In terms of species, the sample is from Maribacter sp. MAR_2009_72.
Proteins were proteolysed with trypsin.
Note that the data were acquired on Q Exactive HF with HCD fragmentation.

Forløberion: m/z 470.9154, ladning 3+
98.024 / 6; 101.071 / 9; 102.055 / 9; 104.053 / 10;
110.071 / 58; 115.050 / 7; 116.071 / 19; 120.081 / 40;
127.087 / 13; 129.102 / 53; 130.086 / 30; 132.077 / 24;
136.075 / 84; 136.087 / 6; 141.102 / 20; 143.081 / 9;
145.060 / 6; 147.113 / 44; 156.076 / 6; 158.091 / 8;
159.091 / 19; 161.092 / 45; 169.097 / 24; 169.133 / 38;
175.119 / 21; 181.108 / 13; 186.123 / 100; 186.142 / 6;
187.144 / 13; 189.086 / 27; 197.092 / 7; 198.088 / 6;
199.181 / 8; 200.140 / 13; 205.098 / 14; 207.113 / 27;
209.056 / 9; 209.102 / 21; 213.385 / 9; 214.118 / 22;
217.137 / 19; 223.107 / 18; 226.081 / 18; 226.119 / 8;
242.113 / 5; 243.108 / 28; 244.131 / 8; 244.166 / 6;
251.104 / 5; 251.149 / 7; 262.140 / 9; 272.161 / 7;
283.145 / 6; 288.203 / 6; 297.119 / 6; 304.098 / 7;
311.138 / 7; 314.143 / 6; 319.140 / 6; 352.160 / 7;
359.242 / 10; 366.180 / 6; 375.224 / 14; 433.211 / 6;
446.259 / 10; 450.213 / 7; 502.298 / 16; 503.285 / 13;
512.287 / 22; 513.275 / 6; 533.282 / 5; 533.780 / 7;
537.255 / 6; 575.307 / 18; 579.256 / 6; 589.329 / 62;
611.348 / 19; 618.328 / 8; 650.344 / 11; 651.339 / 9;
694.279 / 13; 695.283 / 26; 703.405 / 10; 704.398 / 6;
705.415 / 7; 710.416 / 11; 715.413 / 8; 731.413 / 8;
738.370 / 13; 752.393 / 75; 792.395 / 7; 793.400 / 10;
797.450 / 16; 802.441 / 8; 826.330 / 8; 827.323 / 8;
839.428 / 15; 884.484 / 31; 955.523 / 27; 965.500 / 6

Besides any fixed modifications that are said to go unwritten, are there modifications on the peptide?
Modifications to report: none.

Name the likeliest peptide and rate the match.
NVNQASSVVHLDK [99%]

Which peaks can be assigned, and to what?
101.071 = immonium Q | 110.071 = immonium H | 129.102 = y1-18 | 130.086 = y1-17 | 147.113 = y1 | 186.123 = a2 | 197.092 = b2-17 | 214.118 = b2 | 244.131 = y2-18 | 262.140 = y2 | 311.138 = b3-17 | 314.143 = internal NQA | 366.180 = internal HLD | 375.224 = y3 | 512.287 = y4 | 533.282 = y10-18^2 | 533.780 = y10-17^2 | 575.307 = b11^2 | 611.348 = y5 | 710.416 = y6 | 797.450 = y7 | 884.484 = y8 | 955.523 = y9